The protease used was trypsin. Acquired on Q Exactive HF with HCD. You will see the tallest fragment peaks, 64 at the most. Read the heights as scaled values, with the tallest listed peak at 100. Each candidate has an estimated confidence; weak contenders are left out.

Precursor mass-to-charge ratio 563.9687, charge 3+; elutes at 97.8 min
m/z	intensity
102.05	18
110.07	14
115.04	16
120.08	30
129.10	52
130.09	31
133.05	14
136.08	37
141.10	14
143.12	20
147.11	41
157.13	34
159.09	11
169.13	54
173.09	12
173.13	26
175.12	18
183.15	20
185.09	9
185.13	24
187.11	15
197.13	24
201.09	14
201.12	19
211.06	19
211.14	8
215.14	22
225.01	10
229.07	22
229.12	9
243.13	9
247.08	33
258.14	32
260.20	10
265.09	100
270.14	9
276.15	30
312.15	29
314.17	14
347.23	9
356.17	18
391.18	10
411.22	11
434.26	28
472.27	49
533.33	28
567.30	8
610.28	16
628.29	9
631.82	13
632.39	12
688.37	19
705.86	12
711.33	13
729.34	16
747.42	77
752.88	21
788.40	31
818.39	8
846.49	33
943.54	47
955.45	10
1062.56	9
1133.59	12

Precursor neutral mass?
In daltons, 1688.884, from (m/z − 1.00728) × 3.

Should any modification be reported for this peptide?
No.

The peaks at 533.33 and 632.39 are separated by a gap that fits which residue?
The spacing comes out at 99.06. That corresponds to valine (V), residue mass 99.07.

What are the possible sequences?
QSVETTTPVDVVSSLK (confidence 99%)

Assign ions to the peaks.
y1 (147.11); y2 (260.20); y3 (347.23); y4 (434.26); y5 (533.33); y6 (632.39); y7 (747.42); y8 (846.49); y9 (943.54); y9^2+ (472.27); y13^2+ (688.37); y1-H2O (129.10); y1-NH3 (130.09); b6-H2O (628.29); b7-H2O (729.34); PVD internal (312.15); VDV internal (314.17); PVDV internal (411.22); imm(E) (102.05)

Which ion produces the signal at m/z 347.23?
The peak at m/z 347.23 comes from y3, that is, the last 3 residues (SLK), charge 1+.

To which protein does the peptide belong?
Zeaxanthin epoxidase, chloroplastic (ZEP, Q9FGC7, Arabidopsis thaliana), residues 406 to 421; it is shared, with other genes numbering 3.

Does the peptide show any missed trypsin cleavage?
None were missed.